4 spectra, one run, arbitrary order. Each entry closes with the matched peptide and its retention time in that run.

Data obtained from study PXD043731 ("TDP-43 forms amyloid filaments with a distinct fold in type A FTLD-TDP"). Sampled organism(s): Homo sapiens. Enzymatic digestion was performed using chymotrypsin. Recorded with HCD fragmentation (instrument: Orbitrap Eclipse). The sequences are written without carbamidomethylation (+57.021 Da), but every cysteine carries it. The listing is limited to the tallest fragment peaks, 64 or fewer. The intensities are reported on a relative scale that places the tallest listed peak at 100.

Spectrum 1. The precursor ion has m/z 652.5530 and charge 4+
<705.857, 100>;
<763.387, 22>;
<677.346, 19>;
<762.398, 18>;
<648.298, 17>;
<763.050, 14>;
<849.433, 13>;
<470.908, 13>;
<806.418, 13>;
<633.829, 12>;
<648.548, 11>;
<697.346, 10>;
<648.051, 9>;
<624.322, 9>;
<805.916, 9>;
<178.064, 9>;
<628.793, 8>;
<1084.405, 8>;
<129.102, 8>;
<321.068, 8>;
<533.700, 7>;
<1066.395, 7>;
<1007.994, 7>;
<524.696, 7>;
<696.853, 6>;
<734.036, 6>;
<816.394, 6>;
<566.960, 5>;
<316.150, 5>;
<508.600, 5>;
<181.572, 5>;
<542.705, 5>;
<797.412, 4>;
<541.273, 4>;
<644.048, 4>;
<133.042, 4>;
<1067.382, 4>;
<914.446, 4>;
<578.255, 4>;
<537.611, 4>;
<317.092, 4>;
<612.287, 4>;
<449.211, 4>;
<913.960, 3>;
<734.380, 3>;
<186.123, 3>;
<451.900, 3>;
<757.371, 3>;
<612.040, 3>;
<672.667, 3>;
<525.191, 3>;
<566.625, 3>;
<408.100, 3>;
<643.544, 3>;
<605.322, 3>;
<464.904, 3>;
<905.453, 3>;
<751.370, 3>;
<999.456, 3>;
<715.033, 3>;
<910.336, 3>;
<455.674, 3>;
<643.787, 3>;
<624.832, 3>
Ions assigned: 541.273 (y10²⁺) | 605.322 (y11²⁺ +K) | 633.829 (y12²⁺ +G) | 677.346 (y13²⁺ +S) | 451.900 (y13³⁺) | 705.857 (y14²⁺ +G) | 470.908 (y14³⁺) | 762.398 (y15²⁺ +I) | 508.600 (y15³⁺) | 805.916 (y16²⁺ +S) | 537.611 (y16³⁺) | 849.433 (y17²⁺ +S) | 566.625 (y17³⁺) | 913.960 (y18²⁺ +E) | 1007.994 (y20²⁺ +ST) | 715.033 (y21³⁺ +K) | 734.036 (y22³⁺ +G) | 763.050 (y23³⁺ +S) | 816.394 (y24³⁺ +C) | 321.068 (b2 +CC) | 408.100 (b3 +S) | 910.336 (b8) | 455.674 (b8²⁺) | 1084.405 (b10 +SS) | 542.705 (b10²⁺) | 624.832 (y12-H2O²⁺) | 696.853 (y14-H2O²⁺) | 697.346 (y14-NH3²⁺) | 797.412 (y16-NH3²⁺) | 1066.395 (b10-H2O) | 1067.382 (b10-NH3) | 533.700 (b10-H2O²⁺) | 133.042 (a1) | 648.051 (precursor-H2O⁴⁺) | 648.298 (precursor-NH3⁴⁺) | 186.123 (internal GK) | 566.960 (y17³⁺+i) | 648.548 (precursor-NH3⁴⁺+i) | 763.387 (y23³⁺+i) | 806.418 (y16²⁺+i)
First choice: CCSGKSTESSIGSGKTSGSRTPGRY, 0.99
RT: 15.7 min

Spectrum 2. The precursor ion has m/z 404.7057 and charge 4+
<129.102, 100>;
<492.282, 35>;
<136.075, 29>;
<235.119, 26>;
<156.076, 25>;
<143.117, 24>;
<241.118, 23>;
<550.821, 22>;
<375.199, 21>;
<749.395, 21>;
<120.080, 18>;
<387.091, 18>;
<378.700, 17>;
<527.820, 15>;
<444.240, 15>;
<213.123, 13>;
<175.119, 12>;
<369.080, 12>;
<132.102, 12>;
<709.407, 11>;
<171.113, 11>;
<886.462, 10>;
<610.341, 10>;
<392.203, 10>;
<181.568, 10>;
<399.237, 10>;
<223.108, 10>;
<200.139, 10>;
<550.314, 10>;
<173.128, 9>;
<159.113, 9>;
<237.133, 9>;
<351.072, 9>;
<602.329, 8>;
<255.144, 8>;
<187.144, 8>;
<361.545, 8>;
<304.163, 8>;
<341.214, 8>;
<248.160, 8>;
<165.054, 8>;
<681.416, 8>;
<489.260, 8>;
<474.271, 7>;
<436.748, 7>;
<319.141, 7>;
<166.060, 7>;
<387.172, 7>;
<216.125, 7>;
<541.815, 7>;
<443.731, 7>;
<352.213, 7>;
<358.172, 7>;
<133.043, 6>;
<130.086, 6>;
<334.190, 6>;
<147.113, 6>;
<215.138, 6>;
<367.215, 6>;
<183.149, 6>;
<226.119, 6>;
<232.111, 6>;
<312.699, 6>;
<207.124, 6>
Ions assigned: 175.119 (y1 +R) | 304.163 (y2 +E) | 375.199 (y3 +A) | 474.271 (y4 +V) | 602.329 (y5 +Q) | 749.395 (y6 +F) | 886.462 (y7 +H) | 443.731 (y7²⁺) | 200.139 (b2 +AK) | 358.172 (y3-NH3) | 120.080 (imm F) | 133.043 (imm C(cam))
First choice: AKCVSSPHFQVAER, 0.99
RT: 26.9 min

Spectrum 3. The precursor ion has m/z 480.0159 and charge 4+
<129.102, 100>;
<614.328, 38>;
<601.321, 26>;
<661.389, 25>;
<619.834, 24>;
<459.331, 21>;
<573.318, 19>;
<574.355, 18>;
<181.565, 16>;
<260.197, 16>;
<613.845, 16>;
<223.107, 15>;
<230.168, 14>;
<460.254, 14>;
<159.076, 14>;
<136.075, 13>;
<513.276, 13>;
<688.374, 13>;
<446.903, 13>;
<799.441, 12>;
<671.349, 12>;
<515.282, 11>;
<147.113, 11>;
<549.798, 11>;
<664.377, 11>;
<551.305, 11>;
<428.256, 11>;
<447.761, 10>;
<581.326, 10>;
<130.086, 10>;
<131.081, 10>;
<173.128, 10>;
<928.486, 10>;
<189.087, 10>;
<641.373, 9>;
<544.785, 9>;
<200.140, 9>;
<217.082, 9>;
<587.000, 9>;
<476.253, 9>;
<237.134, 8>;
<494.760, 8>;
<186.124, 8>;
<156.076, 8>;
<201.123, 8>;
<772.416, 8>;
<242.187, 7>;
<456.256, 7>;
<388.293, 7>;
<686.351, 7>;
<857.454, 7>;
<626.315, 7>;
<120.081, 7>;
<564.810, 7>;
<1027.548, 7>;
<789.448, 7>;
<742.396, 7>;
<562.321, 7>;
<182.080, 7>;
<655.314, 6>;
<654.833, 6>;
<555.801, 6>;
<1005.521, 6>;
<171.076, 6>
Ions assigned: 147.113 (y1 +K) | 260.197 (y2 +L) | 388.293 (y3 +K) | 459.331 (y4 +A) | 230.168 (y4²⁺) | 574.355 (y5 +D) | 661.389 (y6 +S) | 789.448 (y7 +Q) | 1005.521 (y9 +SE) | 587.000 (y16³⁺) | 159.076 (b2 +GT) | 428.256 (b4 +IR) | 614.328 (b6 +AD) | 671.349 (b7 +G) | 799.441 (b8 +K) | 564.810 (b11²⁺ +ISE) | 129.102 (y1-H2O) | 130.086 (y1-NH3) | 242.187 (y2-H2O) | 772.416 (y7-NH3) | 447.761 (b9-H2O²⁺) | 555.801 (b11-H2O²⁺) | 619.834 (b12-H2O²⁺) | 131.081 (a2) | 456.256 (internal IRAD)
First choice: GTIRADGKISEQSDAKLK, 0.99
RT: 21.7 min

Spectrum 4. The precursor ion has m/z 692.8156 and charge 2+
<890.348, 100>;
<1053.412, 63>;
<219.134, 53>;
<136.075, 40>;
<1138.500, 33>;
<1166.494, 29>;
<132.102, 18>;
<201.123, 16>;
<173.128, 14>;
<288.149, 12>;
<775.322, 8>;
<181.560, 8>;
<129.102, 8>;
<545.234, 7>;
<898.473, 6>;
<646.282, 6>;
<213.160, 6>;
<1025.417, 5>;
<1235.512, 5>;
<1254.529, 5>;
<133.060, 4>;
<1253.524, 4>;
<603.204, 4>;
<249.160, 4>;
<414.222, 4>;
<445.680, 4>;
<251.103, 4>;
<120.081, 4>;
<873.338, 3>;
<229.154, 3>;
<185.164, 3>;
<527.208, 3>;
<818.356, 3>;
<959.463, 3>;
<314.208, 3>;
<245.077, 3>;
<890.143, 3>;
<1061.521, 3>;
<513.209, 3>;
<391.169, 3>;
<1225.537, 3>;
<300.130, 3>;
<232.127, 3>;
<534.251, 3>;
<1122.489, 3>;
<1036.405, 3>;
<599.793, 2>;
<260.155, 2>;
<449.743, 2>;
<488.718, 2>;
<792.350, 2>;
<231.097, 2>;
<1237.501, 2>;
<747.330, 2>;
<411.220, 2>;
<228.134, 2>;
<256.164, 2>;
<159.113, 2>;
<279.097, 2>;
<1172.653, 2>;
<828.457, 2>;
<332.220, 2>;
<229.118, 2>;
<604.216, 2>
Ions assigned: 132.102 (y1 +L) | 219.134 (y2 +S) | 332.220 (y3 +L) | 288.149 (b2 +RM) | 545.234 (b4 +PC) | 646.282 (b5 +T) | 775.322 (b6 +E) | 890.348 (b7 +D) | 445.680 (b7²⁺) | 1053.412 (b8 +Y) | 527.208 (b8²⁺) | 1166.494 (b9 +L) | 1253.524 (b10 +S) | 201.123 (y2-H2O) | 314.208 (y3-H2O) | 1235.512 (b10-H2O) | 260.155 (a2) | 747.330 (a6) | 1025.417 (a8) | 1138.500 (a9) | 1225.537 (a10) | 231.097 (internal TE) | 245.077 (internal ED) | 251.103 (internal DY-CO) | 279.097 (internal DY) | 603.204 (internal PCTED) | 136.075 (imm Y) | 1254.529 (b10+i)
First choice: RMPCTEDYLSL, 0.99
RT: 78.8 min